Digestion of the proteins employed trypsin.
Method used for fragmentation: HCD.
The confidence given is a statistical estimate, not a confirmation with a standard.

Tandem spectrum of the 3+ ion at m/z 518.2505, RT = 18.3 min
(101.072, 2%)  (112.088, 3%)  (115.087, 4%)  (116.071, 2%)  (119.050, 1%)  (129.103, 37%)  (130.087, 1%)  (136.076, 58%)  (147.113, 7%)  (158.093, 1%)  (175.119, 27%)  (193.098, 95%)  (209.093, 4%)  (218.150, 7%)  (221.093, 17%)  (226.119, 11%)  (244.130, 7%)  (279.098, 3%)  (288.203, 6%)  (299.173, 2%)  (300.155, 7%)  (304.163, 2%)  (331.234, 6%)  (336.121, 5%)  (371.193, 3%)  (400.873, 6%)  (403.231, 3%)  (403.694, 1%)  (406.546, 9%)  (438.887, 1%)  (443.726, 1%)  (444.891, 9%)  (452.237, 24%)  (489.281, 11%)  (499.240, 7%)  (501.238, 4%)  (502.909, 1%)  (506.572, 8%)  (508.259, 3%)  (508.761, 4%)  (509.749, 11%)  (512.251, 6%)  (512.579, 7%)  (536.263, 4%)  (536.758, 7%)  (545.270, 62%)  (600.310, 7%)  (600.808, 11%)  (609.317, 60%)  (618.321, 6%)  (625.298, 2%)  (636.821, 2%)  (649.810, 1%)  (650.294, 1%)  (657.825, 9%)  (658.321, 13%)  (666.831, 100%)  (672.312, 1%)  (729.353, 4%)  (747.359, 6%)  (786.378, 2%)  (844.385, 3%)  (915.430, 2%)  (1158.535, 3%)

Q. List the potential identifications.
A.
  GYDKADREEGKER (firm, 99%)

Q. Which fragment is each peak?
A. 175.12 [y1], 304.16 [y2], 489.28 [y4], 618.32 [y5], 747.36 [y6], 452.24 [y7²⁺], 509.75 [y8²⁺], 545.27 [y9²⁺], 609.32 [y10²⁺], 406.55 [y10³⁺], 666.83 [y11²⁺], 444.89 [y11³⁺], 499.24 [y12³⁺], 221.09 [b2], 336.12 [b3], 403.69 [b7²⁺], 625.30 [b11²⁺], 158.09 [y1-NH3], 600.31 [y5-H2O], 729.35 [y6-H2O], 443.73 [y7-NH3²⁺], 501.24 [y8-NH3²⁺], 536.26 [y9-H2O²⁺], 536.76 [y9-NH3²⁺], 600.81 [y10-NH3²⁺], 657.83 [y11-H2O²⁺], 658.32 [y11-NH3²⁺], 193.10 [a2], 512.25 [parent-H2O³⁺], 512.58 [parent-NH3³⁺], 244.13 [int. DK], 279.10 [int. YD], 112.09 [immonium R-NH3], 136.08 [immonium Y]